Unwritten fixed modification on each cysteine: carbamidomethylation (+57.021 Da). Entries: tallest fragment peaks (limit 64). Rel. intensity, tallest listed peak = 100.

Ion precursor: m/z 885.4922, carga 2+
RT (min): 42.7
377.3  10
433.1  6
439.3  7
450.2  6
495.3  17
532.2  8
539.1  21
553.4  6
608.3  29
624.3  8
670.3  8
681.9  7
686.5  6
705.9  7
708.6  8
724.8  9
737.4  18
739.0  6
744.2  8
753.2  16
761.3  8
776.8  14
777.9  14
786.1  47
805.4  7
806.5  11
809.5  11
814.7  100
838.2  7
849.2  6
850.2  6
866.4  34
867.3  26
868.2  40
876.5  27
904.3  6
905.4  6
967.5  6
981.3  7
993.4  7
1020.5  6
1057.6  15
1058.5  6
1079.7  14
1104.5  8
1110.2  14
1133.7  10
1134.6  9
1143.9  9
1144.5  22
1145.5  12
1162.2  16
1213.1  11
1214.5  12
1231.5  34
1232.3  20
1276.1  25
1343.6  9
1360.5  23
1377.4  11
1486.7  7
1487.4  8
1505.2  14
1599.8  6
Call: AAGPLESSGK[+6.0201]EEITQLK[+6.0201] (confidence 99%)
Modified residues: a heavy SILAC label on K10 and a heavy SILAC label on K17; Error: +5.0 ppm; Matched intensity: 53%; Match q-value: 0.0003; Source protein: Ribosome-binding protein 1 (Rrbp1, Q99PL5); Location: 1529-1545; Organism: Mus musculus; Order not shown by the fragments: P4-L5, G9-K10, E12-I13, T14-L16
Peak assignments:
377.3  10 y3-NH3
433.1  6 ?
439.3  7 ?
450.2  6 ?
495.3  17 y4
532.2  8 ?
539.1  21 b6
553.4  6 ?
608.3  29 y5 or b7-H2O
624.3  8 ?
670.3  8 ?
681.9  7 ?
686.5  6 ?
705.9  7 ?
708.6  8 ?
724.8  9 ?
737.4  18 y6
739.0  6 ?
744.2  8 ?
753.2  16 ?
761.3  8 ?
776.8  14 ?
777.9  14 ?
786.1  47 y14++
805.4  7 y15-H2O++
806.5  11 ?
809.5  11 b16++
814.7  100 y15++
838.2  7 ?
849.2  6 ?
850.2  6 y16++
866.4  34 y7
867.3  26 ?
868.2  40 ?
876.5  27 p-H2O++
904.3  6 b10
905.4  6 ?
967.5  6 ?
981.3  7 ?
993.4  7 ?
1020.5  6 ?
1057.6  15 y9
1058.5  6 y9 isotope
1079.7  14 ?
1104.5  8 ?
1110.2  14 ?
1133.7  10 ?
1134.6  9 ?
1143.9  9 ?
1144.5  22 y10
1145.5  12 ?
1162.2  16 ?
1213.1  11 ?
1214.5  12 y11-NH3
1231.5  34 y11
1232.3  20 y11 isotope
1276.1  25 ?
1343.6  9 y12-NH3
1360.5  23 y12
1377.4  11 ?
1486.7  7 b15-H2O
1487.4  8 ?
1505.2  14 ?
1599.8  6 b16-H2O

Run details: The sample was prepared from Mus musculus. The sample: strain: TtT/GF; material: cultured cells; silac mix: vehicle (light) and SB431542 TGFβ receptor I inhibitor (heavy); fraction: fraction 5. Enzymatic digestion was performed using trypsin. Tandem mass spectra were obtained on LTQ Orbitrap. MS2 resolution: low (0.5 m/z tolerance).